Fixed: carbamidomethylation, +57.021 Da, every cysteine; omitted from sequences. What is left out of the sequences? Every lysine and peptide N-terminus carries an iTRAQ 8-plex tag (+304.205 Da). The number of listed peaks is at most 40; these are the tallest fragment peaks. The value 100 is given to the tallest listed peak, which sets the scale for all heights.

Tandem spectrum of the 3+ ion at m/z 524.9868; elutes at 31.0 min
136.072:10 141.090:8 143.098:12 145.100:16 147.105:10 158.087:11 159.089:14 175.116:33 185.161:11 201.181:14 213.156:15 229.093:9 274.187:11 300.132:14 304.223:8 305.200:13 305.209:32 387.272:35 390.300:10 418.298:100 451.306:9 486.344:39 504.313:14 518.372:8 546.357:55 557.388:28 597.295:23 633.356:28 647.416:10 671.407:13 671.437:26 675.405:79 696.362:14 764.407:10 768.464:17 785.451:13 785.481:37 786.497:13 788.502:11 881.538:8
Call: LQELNNAVLVR, confident, 99%
Mods: only the fixed ones; Molecular formula: C62[13C]7H121N20[15N]O20; Mass error: +5.3 ppm; Share of listed intensity explained: 53%; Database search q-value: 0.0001; Source protein: E1 ubiquitin-activating enzyme (Ahy_A07g032472, A0A445C6Y4); Taxon: Arachis hypogaea
Annotation:
136.072 10 unknown
141.090 8 unknown
143.098 12 unknown
145.100 16 unknown
147.105 10 unknown
158.087 11 unknown
159.089 14 unknown
175.116 33 y1
185.161 11 unknown
201.181 14 unknown
213.156 15 unknown
229.093 9 int. NN
274.187 11 y2
300.132 14 int. NNA
304.223 8 unknown
305.200 13 unknown
305.209 32 unknown
387.272 35 y3
390.300 10 a1
418.298 100 b1
451.306 9 unknown
486.344 39 y4
504.313 14 unknown
518.372 8 unknown
546.357 55 b2
557.388 28 y5
597.295 23 unknown
633.356 28 unknown
647.416 10 unknown
671.407 13 y6
671.437 26 unknown
675.405 79 b3
696.362 14 unknown
764.407 10 unknown
768.464 17 unknown
785.451 13 y7
785.481 37 unknown
786.497 13 unknown
788.502 11 unknown
881.538 8 y8-17

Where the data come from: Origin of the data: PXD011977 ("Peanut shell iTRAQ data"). The biological material was derived from Arachis hypogaea. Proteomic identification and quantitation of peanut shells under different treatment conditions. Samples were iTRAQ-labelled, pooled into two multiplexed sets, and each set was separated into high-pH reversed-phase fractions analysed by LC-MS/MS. The sample: run type: fraction series; material: shell; extract: high-pH reversed-phase peptide fraction; itraq channels: mixed treatment conditions. Digestion protease: trypsin. For these measurements the instrument was TripleTOF 5600.